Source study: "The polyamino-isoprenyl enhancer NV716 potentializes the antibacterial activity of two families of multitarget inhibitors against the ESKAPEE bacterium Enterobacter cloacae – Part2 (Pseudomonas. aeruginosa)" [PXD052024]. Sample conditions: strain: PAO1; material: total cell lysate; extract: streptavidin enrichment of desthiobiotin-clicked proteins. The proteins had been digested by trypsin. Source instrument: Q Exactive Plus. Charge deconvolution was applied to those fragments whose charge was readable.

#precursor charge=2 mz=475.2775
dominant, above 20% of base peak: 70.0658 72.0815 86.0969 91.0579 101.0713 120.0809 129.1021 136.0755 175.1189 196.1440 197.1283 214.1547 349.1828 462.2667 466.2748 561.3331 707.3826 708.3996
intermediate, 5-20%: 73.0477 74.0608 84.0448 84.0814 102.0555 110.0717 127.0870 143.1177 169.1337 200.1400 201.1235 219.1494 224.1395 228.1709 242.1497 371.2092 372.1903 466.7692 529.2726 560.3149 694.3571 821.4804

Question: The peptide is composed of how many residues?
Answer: It contains 8 residues.

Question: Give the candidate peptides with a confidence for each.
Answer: QLFVISSR (prob. 99%)

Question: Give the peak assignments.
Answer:
immonium V 72.08
immonium Q-NH3 84.04
immonium L/I 86.10
a1 101.07
immonium F 120.08
y1 175.12
internal IS 201.12
a2 214.15
b2-H2O 224.14
b2 242.15
y3 349.18
b3-H2O 371.21
b3-NH3 372.19
y4 462.27
precursor-H2O++ 466.27
y5 561.33
y6 708.40
y7 821.48

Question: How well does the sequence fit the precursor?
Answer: Theoretical m/z 475.2769; mass error +1.2 ppm.